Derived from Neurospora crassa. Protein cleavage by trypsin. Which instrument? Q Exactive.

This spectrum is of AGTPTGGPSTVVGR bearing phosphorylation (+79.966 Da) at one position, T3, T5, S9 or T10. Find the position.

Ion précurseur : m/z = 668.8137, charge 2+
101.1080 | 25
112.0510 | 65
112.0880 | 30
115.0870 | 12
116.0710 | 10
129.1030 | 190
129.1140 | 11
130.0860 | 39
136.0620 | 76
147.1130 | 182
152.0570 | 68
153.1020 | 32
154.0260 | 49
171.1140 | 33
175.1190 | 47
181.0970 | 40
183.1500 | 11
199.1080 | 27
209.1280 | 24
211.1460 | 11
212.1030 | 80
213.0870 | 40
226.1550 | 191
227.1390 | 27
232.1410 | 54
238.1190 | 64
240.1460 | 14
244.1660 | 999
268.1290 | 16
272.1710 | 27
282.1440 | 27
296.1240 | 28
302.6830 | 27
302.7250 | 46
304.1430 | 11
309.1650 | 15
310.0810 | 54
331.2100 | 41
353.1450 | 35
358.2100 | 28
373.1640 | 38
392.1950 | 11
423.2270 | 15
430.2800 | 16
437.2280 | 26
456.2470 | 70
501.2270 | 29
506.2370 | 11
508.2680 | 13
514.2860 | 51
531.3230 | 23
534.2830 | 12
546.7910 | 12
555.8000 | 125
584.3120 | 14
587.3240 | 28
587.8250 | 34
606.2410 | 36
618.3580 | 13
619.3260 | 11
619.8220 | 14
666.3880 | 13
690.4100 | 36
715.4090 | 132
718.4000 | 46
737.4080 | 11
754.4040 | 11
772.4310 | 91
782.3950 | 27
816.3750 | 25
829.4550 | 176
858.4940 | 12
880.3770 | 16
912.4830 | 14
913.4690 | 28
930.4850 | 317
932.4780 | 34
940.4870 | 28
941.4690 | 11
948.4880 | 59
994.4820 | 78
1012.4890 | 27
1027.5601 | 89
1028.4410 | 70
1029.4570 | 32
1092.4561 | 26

Ion(s) b3 at 310.0810, y11(2+) at 514.2860 and y11 at 1027.5601: match for T3, no match for T5. y7 at 715.4090, y8 at 772.4310 and y9 at 829.4550 can be matched with the modification on T3, but not with it on S9. The assignment to T3 agrees with y7 at 715.4090, y8 at 772.4310 and y9 at 829.4550, while the assignment to T10 does not. The modification sits at T3, so the peptide is AGT(+79.97)PTGGPSTVVGR.

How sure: high
Explained peaks: 175.1190 = y1; 232.1410 = y2; 331.2100 = y3; 430.2800 = y4; 531.3230 = y5; 618.3580 = y6; 715.4090 = y7; 358.2100 = y7(2+); 772.4310 = y8; 829.4550 = y9; 1027.5601 = y11; 514.2860 = y11(2+); 310.0810 = b3; 912.4830 = y10-H2O; 913.4690 = y10-NH3; 555.8000 = y12-H3PO4(2+); 584.3120 = y13-H3PO4(2+); 212.1030 = b3-H3PO4; 619.8220 = parent-H3PO4(2+); 112.0880 = imm R-NH3; 129.1140 = imm R